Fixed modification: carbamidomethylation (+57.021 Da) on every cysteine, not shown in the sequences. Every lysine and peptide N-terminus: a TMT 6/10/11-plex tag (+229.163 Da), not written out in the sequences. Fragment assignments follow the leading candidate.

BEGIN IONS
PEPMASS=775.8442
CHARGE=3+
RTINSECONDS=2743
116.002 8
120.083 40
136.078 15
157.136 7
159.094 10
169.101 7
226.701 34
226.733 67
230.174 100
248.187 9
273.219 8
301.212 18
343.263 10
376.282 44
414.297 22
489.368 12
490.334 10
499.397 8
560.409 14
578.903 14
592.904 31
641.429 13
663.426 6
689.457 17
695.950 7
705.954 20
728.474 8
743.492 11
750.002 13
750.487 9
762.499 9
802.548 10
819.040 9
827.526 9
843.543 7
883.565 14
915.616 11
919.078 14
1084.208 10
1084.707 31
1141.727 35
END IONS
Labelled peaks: 376.282 (y1), 489.368 (y2), 560.409 (y3), 689.457 (y4), 802.548 (y5), 915.616 (y6), 1141.727 (y8), 750.002 (y9 2+), 301.212 (b1), 414.297 (b2), 641.429 (b4), 728.474 (b5), 827.526 (b6), 592.904 (b7 2+), 705.954 (b9 2+), 762.499 (b10 2+), 819.040 (b11 2+), 883.565 (b12 2+), 919.078 (b13 2+), 273.219 (a1), 499.397 (a3), 230.174 (tag ion)
Proposed sequence: AILNSVKPELLQ(+0.98)ALK (firm, 99%)
Mods: deamidation on Q12
Molecular formula: C99[13C]12H192N21[15N]3O28
Precursor error: +19.6 ppm
Explained intensity: 58%
Bond coverage: 12 of 14
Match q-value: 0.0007
Protein match: ATP synthase subunit alpha, mitochondrial (ATPA, P92549)
Organism: Arabidopsis thaliana
Order taken from the database: L3-N4, P8-E9

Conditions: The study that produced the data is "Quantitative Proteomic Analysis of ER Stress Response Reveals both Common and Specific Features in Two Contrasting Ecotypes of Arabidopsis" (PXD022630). The analysed material came from Arabidopsis thaliana. Sample details: material: whole seedlings. Digestion: trypsin. The instrument was Q Exactive, and the fragmentation method was HCD.